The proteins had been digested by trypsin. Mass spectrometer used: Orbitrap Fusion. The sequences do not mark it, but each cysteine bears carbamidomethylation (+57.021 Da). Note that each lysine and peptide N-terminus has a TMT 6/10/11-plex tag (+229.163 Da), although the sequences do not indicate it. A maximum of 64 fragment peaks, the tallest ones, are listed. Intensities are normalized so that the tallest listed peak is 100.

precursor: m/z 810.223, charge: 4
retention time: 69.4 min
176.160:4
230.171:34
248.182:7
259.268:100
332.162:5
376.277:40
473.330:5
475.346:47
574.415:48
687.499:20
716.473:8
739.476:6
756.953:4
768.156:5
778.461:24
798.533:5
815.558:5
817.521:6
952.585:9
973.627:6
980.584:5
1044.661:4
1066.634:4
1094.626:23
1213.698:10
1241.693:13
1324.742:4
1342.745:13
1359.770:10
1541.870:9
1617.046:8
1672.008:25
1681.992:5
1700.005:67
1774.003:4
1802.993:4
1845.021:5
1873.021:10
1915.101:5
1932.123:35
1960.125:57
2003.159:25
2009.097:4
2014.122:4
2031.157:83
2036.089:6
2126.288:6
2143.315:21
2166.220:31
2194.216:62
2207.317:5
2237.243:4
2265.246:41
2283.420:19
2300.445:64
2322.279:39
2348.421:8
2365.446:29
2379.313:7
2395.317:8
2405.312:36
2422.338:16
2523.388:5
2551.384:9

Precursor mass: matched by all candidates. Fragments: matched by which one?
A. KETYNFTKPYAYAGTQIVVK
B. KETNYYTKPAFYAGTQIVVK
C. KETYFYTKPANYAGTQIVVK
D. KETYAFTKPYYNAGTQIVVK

Answer: A
Totals of matched b and y ions: 20 for A, 15 for B, 15 for C and 14 for D.

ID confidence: 0.99
Fragment matches: y_1 (376.277), y_2 (475.346), y_3 (574.415), y_4 (687.499), y_5 (815.558), y_7 (973.627), y_8 (1044.661), b_2 (716.473), b_3 (817.521), b_4 (980.584), b_5 (1094.626), b_6 (1241.693), b_7 (1342.745), b_8 (1700.005), b_10 (1960.125), b_11 (2031.157), b_12 (2194.216), b_13 (2265.246), b_14 (2322.279), b_16 (2551.384), y_5-NH3 (798.533), b_7-H2O (1324.742), b_8-H2O (1681.992), b_11-NH3 (2014.122), b_15-H2O (2405.312), a_4 (952.585), a_5 (1066.634), a_6 (1213.698), a_8 (1672.008), a_10 (1932.123), a_11 (2003.159), a_12 (2166.220), a_16 (2523.388), int(PYA) (332.162), intact tag (230.171)